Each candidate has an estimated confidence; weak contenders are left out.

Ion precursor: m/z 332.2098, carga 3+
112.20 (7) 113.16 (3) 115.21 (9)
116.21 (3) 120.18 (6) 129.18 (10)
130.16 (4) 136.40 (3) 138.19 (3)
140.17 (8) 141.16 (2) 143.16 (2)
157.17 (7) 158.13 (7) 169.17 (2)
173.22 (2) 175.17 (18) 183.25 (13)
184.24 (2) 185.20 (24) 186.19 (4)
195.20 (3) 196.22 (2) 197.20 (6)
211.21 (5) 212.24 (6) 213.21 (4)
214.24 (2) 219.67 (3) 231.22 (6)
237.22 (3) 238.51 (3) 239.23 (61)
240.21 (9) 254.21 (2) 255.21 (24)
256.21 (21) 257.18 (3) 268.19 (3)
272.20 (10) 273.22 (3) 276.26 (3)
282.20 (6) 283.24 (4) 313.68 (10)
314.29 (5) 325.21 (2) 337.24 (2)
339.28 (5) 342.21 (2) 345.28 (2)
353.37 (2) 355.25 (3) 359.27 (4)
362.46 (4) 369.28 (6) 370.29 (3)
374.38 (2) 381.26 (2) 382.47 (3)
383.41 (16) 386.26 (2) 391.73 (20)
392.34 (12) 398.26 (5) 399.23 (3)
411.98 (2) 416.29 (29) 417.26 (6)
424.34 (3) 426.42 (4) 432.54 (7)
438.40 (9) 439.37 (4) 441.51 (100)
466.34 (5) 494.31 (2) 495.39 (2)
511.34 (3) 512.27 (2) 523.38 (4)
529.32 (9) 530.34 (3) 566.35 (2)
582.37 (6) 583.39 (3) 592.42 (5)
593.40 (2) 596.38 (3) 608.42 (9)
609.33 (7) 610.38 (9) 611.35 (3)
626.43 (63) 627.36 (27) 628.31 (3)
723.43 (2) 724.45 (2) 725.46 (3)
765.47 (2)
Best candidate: IVRPIGSPR, 99%
Modifications: none; Formula: C44H79N15O11; Error: -0.8 ppm; Intensity explained: 47%; Bonds covered: 8 of 8; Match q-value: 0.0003; Precursor neutral mass: 993.608 Da; Residues the ladder does not order: none
What each peak is: 175.17 (y1); 272.20 (y2); 359.27 (y3); 416.29 (y4); 529.32 (y5); 626.43 (y6); 313.68 (y6++); 391.73 (y7++); 441.51 (y8++); 369.28 (b3); 466.34 (b4); 255.21 (y2-NH3); 195.20 (b2-H2O); 185.20 (a2 or b3++); 608.42 (y6-H2O or a6); 417.26 (y4 isotope); 530.34 (y5 isotope); 627.36 (y6 isotope)

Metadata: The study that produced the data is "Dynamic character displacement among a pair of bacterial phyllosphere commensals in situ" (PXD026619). Species listed for the study: Rhizobium sp. Leaf68 and Sphingomonas sp. Leaf257. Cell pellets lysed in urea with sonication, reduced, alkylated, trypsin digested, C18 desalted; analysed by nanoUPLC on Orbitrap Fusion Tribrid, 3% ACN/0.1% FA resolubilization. Proteins were digested with trypsin. These are HCD spectra acquired on Orbitrap Fusion. Fragments were measured at unit resolution, so match them within 0.5 m/z.